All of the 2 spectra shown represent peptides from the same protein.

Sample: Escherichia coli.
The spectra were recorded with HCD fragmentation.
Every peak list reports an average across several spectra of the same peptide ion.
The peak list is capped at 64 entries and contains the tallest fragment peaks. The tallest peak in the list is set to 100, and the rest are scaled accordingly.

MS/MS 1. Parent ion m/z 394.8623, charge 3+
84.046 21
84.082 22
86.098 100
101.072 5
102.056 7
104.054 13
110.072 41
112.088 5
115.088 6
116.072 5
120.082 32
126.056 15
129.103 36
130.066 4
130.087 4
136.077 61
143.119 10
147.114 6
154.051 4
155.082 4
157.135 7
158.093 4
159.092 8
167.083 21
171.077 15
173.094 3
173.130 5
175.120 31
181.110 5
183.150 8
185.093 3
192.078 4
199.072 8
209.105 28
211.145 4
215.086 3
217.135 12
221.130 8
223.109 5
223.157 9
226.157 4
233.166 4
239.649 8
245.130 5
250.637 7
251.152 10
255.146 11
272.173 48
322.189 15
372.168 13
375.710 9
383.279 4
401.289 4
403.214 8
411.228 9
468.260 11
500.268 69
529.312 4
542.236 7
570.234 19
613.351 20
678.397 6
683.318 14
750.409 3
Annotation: 175.120 y1, 272.173 y2, 403.214 y3, 500.268 y4, 250.637 y4^2, 613.351 y5, 750.409 y6, 375.710 y6^2, 411.228 y7^2, 199.072 b2, 570.234 b5, 683.318 b6, 158.093 y1-17, 255.146 y2-17, 84.046 a1, 171.077 a2, 542.236 a5, 181.110 internal-AH-28, 183.150 internal-LP-28, 209.105 internal-AH, 211.145 internal-LP, 223.157 internal-HL-28, 251.152 internal-HL, 322.189 internal-AHL, 372.168 internal-YAH, 86.098 L/I immonium, 104.054 M immonium, 110.072 H immonium, 112.088 R-17 immonium, 136.077 Y immonium
Candidate peptides:
#1 E[Glu->pyro-Glu]SYAHLPMPR 99%

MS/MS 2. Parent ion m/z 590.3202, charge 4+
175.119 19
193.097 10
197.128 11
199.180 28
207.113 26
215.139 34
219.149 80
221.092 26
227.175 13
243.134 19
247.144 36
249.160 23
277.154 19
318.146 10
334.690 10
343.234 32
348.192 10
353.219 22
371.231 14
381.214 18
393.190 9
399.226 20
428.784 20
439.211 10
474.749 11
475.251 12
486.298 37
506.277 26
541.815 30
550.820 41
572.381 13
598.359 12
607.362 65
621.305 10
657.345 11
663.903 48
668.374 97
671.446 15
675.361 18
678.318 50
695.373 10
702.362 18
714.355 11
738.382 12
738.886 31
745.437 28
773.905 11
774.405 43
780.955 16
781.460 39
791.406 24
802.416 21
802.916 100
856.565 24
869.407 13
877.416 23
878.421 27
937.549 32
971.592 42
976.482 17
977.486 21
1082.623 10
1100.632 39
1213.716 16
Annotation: 343.234 y3, 572.381 y5, 671.446 y6, 856.565 y8, 428.784 y8^2, 971.592 y9, 486.298 y9^2, 1100.632 y10, 550.820 y10^2, 1213.716 y11, 607.362 y11^2, 663.903 y12^2, 745.437 y13^2, 780.955 y14^2, 247.144 b2, 869.407 b8, 1082.623 y10-18, 541.815 y10-18^2, 598.359 y11-18^2, 219.149 a2, 348.192 internal-AYL
Candidate peptides:
#1 FVFSTSEAYLIEN[Deamidated]GKVTKPVK 99%

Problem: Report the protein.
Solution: Metalloprotease TldD (tldD, P0AGG8).

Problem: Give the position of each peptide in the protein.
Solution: ESYAHLPMPR (353-362), FVFSTSEAYLIENGKVTKPVK (403-423).

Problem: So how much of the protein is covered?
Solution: The peptides include 31 of the 481 residues of the protein (6%).